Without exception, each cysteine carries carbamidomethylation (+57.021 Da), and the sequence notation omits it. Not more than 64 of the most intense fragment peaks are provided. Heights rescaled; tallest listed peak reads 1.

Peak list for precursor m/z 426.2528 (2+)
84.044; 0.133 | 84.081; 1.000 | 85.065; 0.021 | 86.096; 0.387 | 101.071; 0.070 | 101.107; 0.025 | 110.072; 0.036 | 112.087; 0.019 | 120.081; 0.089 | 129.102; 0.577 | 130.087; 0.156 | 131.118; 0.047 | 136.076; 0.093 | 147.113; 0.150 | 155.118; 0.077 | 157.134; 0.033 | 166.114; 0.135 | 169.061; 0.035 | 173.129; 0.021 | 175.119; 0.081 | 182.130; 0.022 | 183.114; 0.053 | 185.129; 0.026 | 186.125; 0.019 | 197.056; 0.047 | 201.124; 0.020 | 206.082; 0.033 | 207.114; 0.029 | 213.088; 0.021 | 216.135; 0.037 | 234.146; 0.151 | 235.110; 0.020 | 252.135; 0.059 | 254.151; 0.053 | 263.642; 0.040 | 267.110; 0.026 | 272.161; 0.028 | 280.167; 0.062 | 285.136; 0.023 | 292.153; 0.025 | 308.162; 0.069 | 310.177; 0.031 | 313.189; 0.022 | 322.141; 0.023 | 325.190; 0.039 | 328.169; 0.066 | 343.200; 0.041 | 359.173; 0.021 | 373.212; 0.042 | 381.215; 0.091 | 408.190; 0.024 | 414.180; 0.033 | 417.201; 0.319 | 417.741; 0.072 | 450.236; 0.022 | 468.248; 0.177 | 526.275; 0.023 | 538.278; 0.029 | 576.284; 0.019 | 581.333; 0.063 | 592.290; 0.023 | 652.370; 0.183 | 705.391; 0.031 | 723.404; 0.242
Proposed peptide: KAAISFSK (prob. 99%)
Modified residues: none
Chemical formula: C39H66N10O11
Mass error: -0.2 ppm
Matched intensity: 65%
Backbone bonds with an ion: 7 of 7
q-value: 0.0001
Measured neutral mass: 850.491 Da
Labelled peaks: 84.081 (immonium K-NH3), 129.102 (y1-H2O), 86.096 (immonium L/I), 723.404 (y7), 652.370 (y6), 468.248 (y4), 130.087 (y1-NH3), 234.146 (y2), 147.113 (y1), 381.215 (y3), 120.081 (immonium F), 417.741 (p-NH3++), 581.333 (y5), 254.151 (b3-NH3), 183.114 (b2-NH3), 343.200 (int AAIS), 216.135 (y2-H2O), 705.391 (b7), 272.161 (int AIS), 101.107 (a1), 322.141 (int SFS), 450.236 (y4-H2O), 182.130 (b2-H2O)

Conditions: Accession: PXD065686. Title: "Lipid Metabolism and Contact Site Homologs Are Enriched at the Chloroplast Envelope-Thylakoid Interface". Taxon: Lathyrus oleraceus. Experimental condition: material: chloroplast membrane fraction; extract: sucrose gradient membrane fraction, in-gel tryptic digest. Proteins were proteolysed with trypsin. Analysis was carried out on Orbitrap Eclipse.